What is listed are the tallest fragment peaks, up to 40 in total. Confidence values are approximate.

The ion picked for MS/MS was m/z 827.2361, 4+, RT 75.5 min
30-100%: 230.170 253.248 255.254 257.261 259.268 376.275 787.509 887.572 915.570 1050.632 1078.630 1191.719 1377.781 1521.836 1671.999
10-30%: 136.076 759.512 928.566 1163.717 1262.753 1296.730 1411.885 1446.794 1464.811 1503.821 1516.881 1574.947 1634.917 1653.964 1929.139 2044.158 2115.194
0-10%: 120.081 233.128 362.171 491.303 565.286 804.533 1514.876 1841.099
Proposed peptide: [TMT6plex]-K[TMT6plex]AEQYLADSGLPYTIIRPGGLLDK[TMT6plex]
Conf.: near certain
Other possibilities: n/a
Monoisotopic mass: 3304.9003 Da
Precursor mass error: +4.5 ppm
Share of listed intensity explained: 72%
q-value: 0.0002
Source protein: NAD(P)-binding domain-containing protein (KIW84_076528, A0A9D5A2H6)
Organism: Pisum sativum
Order not shown by the fragments: K1-E3, T14-R17, P18-L22
Fragment matches: imm Y = 136.08, intact tag = 230.17, internal-PYT = 362.17, y1 = 376.28, y2 = 491.30, a3 = 759.51, b3 = 787.51, a4 = 887.57, b4 = 915.57, y7 = 928.57, a5 = 1050.63, b5 = 1078.63, a6 = 1163.72, b6 = 1191.72, b7 = 1262.75, b8 = 1377.78, y11 = 1411.89, b9-18 = 1446.79, b9 = 1464.81, b10-18 = 1503.82, b10 = 1521.84, y12 = 1574.95, b11 = 1634.92, y13 = 1672.00, y16 = 1929.14, y17 = 2044.16, y18 = 2115.19

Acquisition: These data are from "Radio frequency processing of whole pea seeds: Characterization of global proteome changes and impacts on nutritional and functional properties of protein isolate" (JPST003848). Origin (species): Lathyrus oleraceus subsp. oleraceus. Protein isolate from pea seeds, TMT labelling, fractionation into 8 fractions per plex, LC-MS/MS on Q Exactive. Conditions of this sample: material: seed protein isolate. The sample was digested using trypsin. Measurements were performed with Q Exactive as the instrument.